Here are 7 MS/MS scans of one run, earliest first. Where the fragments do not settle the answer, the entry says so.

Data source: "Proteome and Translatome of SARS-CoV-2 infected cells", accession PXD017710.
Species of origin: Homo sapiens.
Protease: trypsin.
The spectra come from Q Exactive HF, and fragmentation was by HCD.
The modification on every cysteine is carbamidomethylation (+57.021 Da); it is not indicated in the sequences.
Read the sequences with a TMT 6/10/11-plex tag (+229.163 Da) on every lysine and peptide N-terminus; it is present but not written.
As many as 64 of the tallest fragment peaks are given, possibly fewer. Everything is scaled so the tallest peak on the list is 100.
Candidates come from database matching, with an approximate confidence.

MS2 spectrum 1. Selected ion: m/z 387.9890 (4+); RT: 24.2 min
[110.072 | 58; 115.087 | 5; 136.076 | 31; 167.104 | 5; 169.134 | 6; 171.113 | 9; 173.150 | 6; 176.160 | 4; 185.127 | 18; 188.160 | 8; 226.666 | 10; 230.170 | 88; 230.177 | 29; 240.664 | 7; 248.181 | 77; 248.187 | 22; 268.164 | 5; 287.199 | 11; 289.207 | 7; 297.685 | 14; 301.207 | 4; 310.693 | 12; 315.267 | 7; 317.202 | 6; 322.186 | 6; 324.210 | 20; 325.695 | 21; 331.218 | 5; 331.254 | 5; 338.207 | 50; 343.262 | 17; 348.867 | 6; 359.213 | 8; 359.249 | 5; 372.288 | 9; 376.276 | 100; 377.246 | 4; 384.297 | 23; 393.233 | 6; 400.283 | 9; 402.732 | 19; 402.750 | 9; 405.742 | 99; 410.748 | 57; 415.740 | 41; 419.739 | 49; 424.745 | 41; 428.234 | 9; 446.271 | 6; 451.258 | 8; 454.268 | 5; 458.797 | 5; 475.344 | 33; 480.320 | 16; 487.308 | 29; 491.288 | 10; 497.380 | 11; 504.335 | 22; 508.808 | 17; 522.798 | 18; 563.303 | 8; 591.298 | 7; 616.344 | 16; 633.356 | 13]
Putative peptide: YTRPTPVQK isolated at M+1
Confidence in the match: 0.99
Elemental formula: C65[13C]8H120N16[15N]2O18 | Backbone bonds with an ion: 5 of 8 | Neutral mass: 1547.927 Da (M+1 peak) | Order not shown by the fragments: T2-R3, P4-T5, P6-V7
Peak labels: 376.276 (y1), 504.335 (y2), 393.233 (b1), 325.695 (b3 2+), 424.745 (b5 2+), 359.249 (y1-NH3), 487.308 (y2-NH3), 633.356 (b3-NH3), 415.740 (b5-H2O 2+), 136.076 (Y immonium), 230.170 (whole tag)

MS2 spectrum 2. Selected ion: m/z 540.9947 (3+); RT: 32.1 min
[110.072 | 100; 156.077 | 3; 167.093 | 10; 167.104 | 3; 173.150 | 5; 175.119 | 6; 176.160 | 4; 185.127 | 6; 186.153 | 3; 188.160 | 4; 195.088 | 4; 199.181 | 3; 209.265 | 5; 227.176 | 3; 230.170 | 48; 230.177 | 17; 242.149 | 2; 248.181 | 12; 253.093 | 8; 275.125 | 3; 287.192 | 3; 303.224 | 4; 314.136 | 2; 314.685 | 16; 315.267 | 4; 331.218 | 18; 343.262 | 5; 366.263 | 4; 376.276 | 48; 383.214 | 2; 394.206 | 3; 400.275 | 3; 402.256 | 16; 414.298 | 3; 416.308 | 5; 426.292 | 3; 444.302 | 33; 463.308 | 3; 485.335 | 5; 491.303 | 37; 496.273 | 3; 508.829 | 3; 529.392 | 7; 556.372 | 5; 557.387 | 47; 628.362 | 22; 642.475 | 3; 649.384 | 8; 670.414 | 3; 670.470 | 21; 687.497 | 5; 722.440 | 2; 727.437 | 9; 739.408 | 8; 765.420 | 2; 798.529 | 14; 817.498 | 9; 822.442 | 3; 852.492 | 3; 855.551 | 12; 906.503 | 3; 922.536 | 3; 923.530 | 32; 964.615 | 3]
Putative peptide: TLLLQGHHDK isolated at M+1
Confidence in the match: 0.99
Elemental formula: C67[13C]8H124N18[15N]2O19 | Backbone bonds with an ion: 9 of 9 | From protein: WD repeat and FYVE domain-containing protein 1 (WDFY1, Q8IWB7) | Organism: Homo sapiens | Neutral mass: 1619.962 Da (M+1 peak) | Order not shown by the fragments: none
Peak labels: 376.276 (y1), 491.303 (y2), 628.362 (y3), 314.685 (y3 2+), 765.420 (y4), 383.214 (y4 2+), 822.442 (y5), 331.218 (b1), 444.302 (b2), 557.387 (b3), 670.470 (b4), 798.529 (b5), 855.551 (b6), 426.292 (b2-H2O), 303.224 (a1), 416.308 (a2), 529.392 (a3), 642.475 (a4), 167.093 (internal-GH-CO), 195.088 (internal-GH), 199.181 (internal-LL-CO), 227.176 (internal-LL), 242.149 (internal-LQ), 253.093 (internal-HD), 275.125 (internal-HH), 110.072 (H immonium), 230.170 (whole tag)

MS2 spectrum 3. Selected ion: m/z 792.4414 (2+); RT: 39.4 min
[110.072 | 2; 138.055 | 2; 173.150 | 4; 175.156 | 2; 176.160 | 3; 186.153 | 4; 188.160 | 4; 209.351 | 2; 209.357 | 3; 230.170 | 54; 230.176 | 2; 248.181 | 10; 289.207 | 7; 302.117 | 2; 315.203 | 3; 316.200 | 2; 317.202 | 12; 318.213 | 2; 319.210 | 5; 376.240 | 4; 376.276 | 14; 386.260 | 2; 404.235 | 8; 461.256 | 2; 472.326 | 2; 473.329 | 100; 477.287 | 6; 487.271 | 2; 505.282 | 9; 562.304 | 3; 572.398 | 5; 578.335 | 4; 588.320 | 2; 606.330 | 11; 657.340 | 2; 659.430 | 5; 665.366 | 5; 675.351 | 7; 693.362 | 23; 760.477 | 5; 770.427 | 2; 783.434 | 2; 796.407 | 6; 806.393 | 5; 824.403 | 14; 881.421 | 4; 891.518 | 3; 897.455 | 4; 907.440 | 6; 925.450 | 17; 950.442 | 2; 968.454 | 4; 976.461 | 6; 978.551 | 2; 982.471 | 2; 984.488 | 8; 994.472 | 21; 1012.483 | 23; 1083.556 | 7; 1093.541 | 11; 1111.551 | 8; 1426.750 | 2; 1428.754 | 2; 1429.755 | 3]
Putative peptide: SSTTSMTSVPK
Confidence in the match: 0.99
Elemental formula: C61[13C]8H120N14[15N]2O23S | Error: +2.6 ppm | Backbone bonds with an ion: 10 of 10 | From protein: 26S proteasome non-ATPase regulatory subunit 2 (PSMD2, Q13200) | Organism: Homo sapiens | Neutral mass: 1582.868 Da | Order not shown by the fragments: none
Peak labels: 376.276 (y1), 473.329 (y2), 572.398 (y3), 659.430 (y4), 760.477 (y5), 891.518 (y6), 978.551 (y7), 317.202 (b1), 404.235 (b2), 505.282 (b3), 606.330 (b4), 693.362 (b5), 824.403 (b6), 925.450 (b7), 1012.483 (b8), 1111.551 (b9), 487.271 (b3-H2O), 588.320 (b4-H2O), 675.351 (b5-H2O), 806.393 (b6-H2O), 907.440 (b7-H2O), 994.472 (b8-H2O), 1093.541 (b9-H2O), 289.207 (a1), 376.240 (a2), 477.287 (a3), 578.335 (a4), 665.366 (a5), 796.407 (a6), 897.455 (a7), 984.488 (a8), 1083.556 (a9), 783.434 (p-H2O 2+), 230.170 (whole tag)

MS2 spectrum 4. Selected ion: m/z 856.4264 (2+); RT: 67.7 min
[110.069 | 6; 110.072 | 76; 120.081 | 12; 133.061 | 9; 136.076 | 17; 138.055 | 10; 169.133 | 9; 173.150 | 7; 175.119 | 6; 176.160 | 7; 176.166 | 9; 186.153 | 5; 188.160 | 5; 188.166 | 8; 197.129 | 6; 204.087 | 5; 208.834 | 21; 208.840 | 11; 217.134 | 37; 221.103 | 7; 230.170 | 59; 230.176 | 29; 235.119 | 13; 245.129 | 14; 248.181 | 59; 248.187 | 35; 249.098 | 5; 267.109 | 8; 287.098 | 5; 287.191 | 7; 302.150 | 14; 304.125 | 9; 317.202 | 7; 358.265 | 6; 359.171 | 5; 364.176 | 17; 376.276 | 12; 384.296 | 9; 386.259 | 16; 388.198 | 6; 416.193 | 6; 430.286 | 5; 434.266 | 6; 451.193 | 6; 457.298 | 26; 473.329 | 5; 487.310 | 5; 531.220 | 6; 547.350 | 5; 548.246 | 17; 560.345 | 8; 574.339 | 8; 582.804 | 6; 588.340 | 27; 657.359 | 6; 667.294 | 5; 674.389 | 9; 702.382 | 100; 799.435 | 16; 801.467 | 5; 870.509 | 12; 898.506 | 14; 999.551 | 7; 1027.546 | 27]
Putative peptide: GVAMNPVEHPFGGGN
Confidence in the match: 0.99
Elemental formula: C72[13C]4H115N20[15N]O22S | Error: +1.8 ppm | Backbone bonds with an ion: 12 of 14 | From protein: Large ribosomal subunit protein uL2 (RPL8, P62917) | Organism: Homo sapiens | Neutral mass: 1710.838 Da | Specificity: one end was not made by the enzyme | Order not shown by the fragments: none
Peak labels: 133.061 (y1), 304.125 (y4), 451.193 (y5), 548.246 (y6), 287.191 (b1), 386.259 (b2), 457.298 (b3), 588.340 (b4), 702.382 (b5), 799.435 (b6), 898.506 (b7), 1027.546 (b8), 582.804 (b9 2+), 287.098 (y4-NH3), 531.220 (y6-NH3), 358.265 (a2), 560.345 (a4), 674.389 (a5), 870.509 (a7), 999.551 (a8), 169.133 (internal-PV-CO), 197.129 (internal-PV), 217.134 (internal-PF-CO), 235.119 (internal-HP), 245.129 (internal-PF), 249.098 (internal-EH-H2O), 267.109 (internal-EH), 302.150 (internal-PFG), 359.171 (internal-PFGG), 416.193 (internal-PFGGG), 110.072 (H immonium), 120.081 (F immonium), 230.170 (whole tag)

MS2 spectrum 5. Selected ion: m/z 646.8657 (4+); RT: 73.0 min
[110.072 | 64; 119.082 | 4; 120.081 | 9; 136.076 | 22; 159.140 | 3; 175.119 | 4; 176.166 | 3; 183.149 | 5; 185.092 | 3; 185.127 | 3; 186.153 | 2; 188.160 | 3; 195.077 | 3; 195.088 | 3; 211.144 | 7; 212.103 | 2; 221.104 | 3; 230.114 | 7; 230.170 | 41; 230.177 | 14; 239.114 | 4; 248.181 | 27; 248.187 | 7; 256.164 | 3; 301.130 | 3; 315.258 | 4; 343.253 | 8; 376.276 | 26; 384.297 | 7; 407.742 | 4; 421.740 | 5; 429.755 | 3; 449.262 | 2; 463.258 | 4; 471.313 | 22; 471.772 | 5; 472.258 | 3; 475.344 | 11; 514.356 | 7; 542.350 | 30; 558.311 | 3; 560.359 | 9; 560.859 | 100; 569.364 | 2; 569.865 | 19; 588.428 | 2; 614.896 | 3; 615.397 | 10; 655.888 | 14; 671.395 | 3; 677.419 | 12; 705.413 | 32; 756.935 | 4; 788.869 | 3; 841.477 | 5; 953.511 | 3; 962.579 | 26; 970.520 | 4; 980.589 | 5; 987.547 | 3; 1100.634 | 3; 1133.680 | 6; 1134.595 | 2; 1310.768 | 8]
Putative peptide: LQAYHTQTTPLIEYYRK isolated at M+1
Confidence in the match: 0.99
Elemental formula: C114[13C]8H189N27[15N]2O32 | Backbone bonds with an ion: 11 of 16 | From protein: Adenylate kinase 2, mitochondrial (AK2, P54819) | Organism: Homo sapiens | Neutral mass: 2583.434 Da (M+1 peak) | Order not shown by the fragments: T6-Q7, P10-L11, Y14-R16
Peak labels: 376.276 (y1), 429.755 (y4 2+), 987.547 (y5), 1100.634 (y6), 1310.768 (y8), 655.888 (y8 2+), 756.935 (y10 2+), 343.253 (b1), 471.313 (b2), 542.350 (b3), 705.413 (b4), 421.740 (b5 2+), 841.477 (y4-NH3), 970.520 (y5-NH3), 463.258 (b6-H2O 2+), 315.258 (a1), 514.356 (a3), 677.419 (a4), 183.149 (internal-PL-CO), 211.144 (internal-PL), 212.103 (internal-TQ-H2O), 221.104 (internal-HT-H2O), 230.114 (internal-TQ), 239.114 (internal-HT), 301.130 (internal-YH), 110.072 (H immonium), 136.076 (Y immonium), 230.170 (whole tag)

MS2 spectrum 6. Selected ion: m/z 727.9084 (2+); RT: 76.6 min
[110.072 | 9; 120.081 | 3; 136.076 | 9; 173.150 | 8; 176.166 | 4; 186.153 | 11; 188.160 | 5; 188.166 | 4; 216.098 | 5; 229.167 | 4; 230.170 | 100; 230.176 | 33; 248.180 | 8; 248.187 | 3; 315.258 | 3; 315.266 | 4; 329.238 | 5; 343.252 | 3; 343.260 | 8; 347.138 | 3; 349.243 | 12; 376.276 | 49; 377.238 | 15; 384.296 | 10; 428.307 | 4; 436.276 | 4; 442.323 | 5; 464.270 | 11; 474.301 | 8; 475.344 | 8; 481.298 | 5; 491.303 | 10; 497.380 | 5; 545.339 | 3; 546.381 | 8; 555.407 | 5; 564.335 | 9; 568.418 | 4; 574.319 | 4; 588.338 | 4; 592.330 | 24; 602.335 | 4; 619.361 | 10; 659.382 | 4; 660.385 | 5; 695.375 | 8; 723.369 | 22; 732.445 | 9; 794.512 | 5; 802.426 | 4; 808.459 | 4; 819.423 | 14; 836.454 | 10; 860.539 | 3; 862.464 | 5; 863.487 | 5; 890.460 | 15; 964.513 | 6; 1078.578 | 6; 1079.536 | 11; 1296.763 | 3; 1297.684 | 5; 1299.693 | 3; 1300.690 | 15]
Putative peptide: FSQMLQDK
Confidence in the match: 0.99
Elemental formula: C59[13C]8H109N13[15N]2O18S | Error: +1.2 ppm | Backbone bonds with an ion: 7 of 7 | From protein: Coiled-coil domain-containing protein 86 (CCDC86, Q9H6F5) | Organism: Homo sapiens | Neutral mass: 1453.802 Da | Order not shown by the fragments: none
Peak labels: 376.276 (y1), 491.303 (y2), 619.361 (y3), 732.445 (y4), 863.487 (y5), 1078.578 (y7), 377.238 (b1), 464.270 (b2), 592.330 (b3), 723.369 (b4), 836.454 (b5), 964.513 (b6), 1079.536 (b7), 602.335 (y3-NH3), 574.319 (b3-H2O), 819.423 (b5-NH3), 349.243 (a1), 436.276 (a2), 564.335 (a3), 695.375 (a4), 808.459 (a5), 347.138 (internal-SQM), 120.081 (F immonium), 230.170 (whole tag)

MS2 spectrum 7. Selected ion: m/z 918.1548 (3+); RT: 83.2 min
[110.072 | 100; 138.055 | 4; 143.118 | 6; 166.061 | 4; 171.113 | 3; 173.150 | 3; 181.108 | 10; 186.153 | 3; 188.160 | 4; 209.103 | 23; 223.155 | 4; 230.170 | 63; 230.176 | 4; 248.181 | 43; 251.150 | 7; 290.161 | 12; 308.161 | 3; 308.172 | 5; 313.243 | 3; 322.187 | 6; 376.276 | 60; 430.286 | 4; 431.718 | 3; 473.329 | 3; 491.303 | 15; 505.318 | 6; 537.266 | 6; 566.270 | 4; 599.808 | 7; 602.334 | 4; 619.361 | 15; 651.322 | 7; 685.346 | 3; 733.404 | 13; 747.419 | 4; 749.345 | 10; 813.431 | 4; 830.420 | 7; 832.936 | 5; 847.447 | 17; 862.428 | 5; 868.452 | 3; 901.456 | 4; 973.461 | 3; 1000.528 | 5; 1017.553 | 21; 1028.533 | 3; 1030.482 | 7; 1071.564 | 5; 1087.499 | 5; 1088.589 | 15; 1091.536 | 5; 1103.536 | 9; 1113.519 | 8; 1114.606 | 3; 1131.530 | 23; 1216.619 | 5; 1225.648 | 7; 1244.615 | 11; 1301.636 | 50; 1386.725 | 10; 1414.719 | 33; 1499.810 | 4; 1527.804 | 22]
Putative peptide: Q[-17.0265]TIGNSCGTIGLIHAVANNQDK
Confidence in the match: 0.40
Alternative assignments: QTIGN[-17.0265]SCGTIGLIHAVANNQDK [0.30]; another sequence or form [0.30]
Localization is not certain.
Neutral mass: 2751.443 Da
Peak labels (top candidate): 376.276 (y1), 491.303 (y2), 619.361 (y3), 733.404 (y4), 847.447 (y5), 1017.553 (y7), 1088.589 (y8), 1225.648 (y9), 813.431 (b6), 973.461 (b7), 1030.482 (b8), 1131.530 (b9), 1244.615 (b10), 1301.636 (b11), 1414.719 (b12), 1527.804 (b13), 832.936 (b14 2+), 868.452 (b15 2+), 602.334 (y3-NH3), 830.420 (y5-NH3), 901.456 (y6-NH3), 1000.528 (y7-NH3), 1071.564 (y8-NH3), 1113.519 (b9-H2O), 1103.536 (a9), 1216.619 (a10), 1386.725 (a12), 1499.810 (a13), 143.118 (internal-IG-CO), 171.113 (internal-IG), 181.108 (internal-HA-CO), 209.103 (internal-HA), 223.155 (internal-IH-CO), 251.150 (internal-IH), 308.172 (internal-HAV), 322.187 (internal-IHA), 110.072 (H immonium), 230.170 (whole tag)